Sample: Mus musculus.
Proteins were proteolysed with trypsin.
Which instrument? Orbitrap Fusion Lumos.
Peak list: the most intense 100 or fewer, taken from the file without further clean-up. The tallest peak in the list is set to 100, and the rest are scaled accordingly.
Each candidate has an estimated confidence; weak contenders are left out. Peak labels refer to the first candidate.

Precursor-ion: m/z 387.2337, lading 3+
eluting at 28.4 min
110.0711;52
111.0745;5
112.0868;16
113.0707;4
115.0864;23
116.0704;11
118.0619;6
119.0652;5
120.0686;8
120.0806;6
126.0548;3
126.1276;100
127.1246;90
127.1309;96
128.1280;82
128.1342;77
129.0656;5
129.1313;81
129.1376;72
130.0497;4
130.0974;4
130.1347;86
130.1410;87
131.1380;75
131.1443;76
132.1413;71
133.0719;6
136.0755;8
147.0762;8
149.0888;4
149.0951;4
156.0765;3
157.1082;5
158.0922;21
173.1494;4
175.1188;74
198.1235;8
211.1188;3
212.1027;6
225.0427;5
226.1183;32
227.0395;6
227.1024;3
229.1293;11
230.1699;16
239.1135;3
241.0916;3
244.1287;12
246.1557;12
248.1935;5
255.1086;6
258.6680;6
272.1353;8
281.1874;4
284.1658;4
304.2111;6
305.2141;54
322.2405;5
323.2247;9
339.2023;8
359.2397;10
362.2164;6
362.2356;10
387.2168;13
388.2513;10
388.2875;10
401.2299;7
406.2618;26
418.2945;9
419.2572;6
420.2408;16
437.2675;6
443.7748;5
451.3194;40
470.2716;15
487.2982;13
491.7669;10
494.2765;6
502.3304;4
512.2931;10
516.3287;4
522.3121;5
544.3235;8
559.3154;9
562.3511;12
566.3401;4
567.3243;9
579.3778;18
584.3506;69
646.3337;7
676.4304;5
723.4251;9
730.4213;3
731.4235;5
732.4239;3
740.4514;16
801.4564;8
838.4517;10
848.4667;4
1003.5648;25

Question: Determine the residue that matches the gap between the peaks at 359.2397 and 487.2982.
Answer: The distance between the peaks is 128.0585, which fits the residue mass of glutamine (Q), 128.0586.

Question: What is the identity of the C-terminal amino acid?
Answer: Arginine, i.e. R.

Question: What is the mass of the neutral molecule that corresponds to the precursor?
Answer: Applying (m/z − 1.00728) × 3 yields 1158.679 Da.

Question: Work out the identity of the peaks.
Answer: 175.1188 (y1 +R) | 246.1557 (y2 +A) | 359.2397 (y3 +I) | 487.2982 (y4 +Q) | 584.3506 (y5 +P) | 740.4514 (y6 +R) | 420.2408 (b1 +[TMTpro]-D) | 801.4564 (b4 +RPQ) | 401.2299 (b4++) | 157.1082 (y1-H2O) | 158.0922 (y1-NH3) | 229.1293 (y2-NH3) | 470.2716 (y4-NH3) | 567.3243 (y5-NH3) | 284.1658 (y5-NH3++) | 723.4251 (y6-NH3) | 362.2164 (y6-NH3++) | 559.3154 (b2-NH3) | 339.2023 (internal PQI) | 112.0868 (R-NH3 immonium) | 305.2141 (cleaved tag) | 126.1276 (reporter) | 127.1246 (reporter) | 127.1309 (reporter) | 128.1280 (reporter) | 128.1342 (reporter) | 129.1313 (reporter) | 129.1376 (reporter) | 130.1347 (reporter) | 130.1410 (reporter) | 131.1380 (reporter) | 131.1443 (reporter) | 132.1413 (reporter)

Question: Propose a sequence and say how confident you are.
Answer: [TMTpro]-DRPQIAR, probability 99%